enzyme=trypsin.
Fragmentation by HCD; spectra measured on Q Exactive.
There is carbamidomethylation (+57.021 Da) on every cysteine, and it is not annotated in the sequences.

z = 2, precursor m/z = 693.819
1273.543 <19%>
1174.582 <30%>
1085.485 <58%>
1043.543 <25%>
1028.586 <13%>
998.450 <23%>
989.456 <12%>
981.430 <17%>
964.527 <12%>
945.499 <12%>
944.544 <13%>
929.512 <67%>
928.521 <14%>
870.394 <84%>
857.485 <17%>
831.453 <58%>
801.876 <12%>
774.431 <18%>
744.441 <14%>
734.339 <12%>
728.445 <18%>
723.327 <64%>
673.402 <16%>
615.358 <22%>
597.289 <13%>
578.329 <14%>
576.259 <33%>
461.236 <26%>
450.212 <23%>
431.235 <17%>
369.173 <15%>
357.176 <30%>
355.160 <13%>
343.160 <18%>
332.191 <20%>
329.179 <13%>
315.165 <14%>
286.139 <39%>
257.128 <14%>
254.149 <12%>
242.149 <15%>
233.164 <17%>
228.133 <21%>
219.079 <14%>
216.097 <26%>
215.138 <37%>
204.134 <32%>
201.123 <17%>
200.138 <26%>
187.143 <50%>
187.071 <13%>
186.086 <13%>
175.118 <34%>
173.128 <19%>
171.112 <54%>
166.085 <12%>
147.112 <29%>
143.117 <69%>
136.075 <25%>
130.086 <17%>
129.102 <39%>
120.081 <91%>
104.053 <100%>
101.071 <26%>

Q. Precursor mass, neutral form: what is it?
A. Mass (neutral) 1385.623 Da, computed as (m/z − 1.00728) × 2.

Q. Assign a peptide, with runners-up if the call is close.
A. LGMSQFFDEQGK
Match probability: 0.99

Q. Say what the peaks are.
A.
y1: 147.112
y2: 204.134
y3: 332.191
y4: 461.236
y5: 576.259
y6: 723.327
y7: 870.394
y8: 998.450
y9: 1085.485
y11: 1273.543
b2: 171.112
y1-18: 129.102
y1-17: 130.086
y3-17: 315.165
y8-17: 981.430
a2: 143.117
internal QG: 186.086
internal SQ: 216.097
internal MS: 219.079
Q immonium: 101.071
M immonium: 104.053
F immonium: 120.081